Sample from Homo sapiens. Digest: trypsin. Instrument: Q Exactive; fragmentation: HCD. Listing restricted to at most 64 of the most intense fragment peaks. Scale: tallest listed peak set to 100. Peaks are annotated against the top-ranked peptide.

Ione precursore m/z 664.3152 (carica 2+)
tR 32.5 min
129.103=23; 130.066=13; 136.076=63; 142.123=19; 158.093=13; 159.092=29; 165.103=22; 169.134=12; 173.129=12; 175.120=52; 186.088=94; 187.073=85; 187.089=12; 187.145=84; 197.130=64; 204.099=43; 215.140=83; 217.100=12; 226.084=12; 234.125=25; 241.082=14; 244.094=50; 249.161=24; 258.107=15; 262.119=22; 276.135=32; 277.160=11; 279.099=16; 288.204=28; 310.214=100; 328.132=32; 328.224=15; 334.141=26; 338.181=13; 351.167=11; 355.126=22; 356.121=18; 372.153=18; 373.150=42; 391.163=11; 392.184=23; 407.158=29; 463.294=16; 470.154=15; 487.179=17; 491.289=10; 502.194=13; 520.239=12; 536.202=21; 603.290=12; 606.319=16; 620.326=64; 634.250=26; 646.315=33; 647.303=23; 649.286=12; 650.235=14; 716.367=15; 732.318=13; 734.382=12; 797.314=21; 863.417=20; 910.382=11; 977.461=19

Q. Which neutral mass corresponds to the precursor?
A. 1326.616 Da = 2 × (m/z − 1.00728).

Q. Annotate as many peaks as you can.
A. 136.076 (Y immonium), 186.088 (y2-H2O), 187.073 (y2-NH3), 187.145 (a2), 197.130 (b2-H2O), 204.099 (y2), 215.140 (b2), 310.214 (b3-H2O), 328.224 (b3), 334.141 (y3-NH3), 351.167 (y3), 372.153 (internal QEN), 373.150 (internal ENF-H2O), 391.163 (internal ENF), 392.184 (internal IYD), 407.158 (internal YDQ), 463.294 (a4), 487.179 (internal DQEN), 491.289 (b4), 520.239 (internal IYDQ), 536.202 (internal YDQE), 606.319 (b5), 716.367 (b6-H2O), 734.382 (b6), 863.417 (b7), 977.461 (b8)

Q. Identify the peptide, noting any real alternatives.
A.
- ITIYDQENFQG: 99%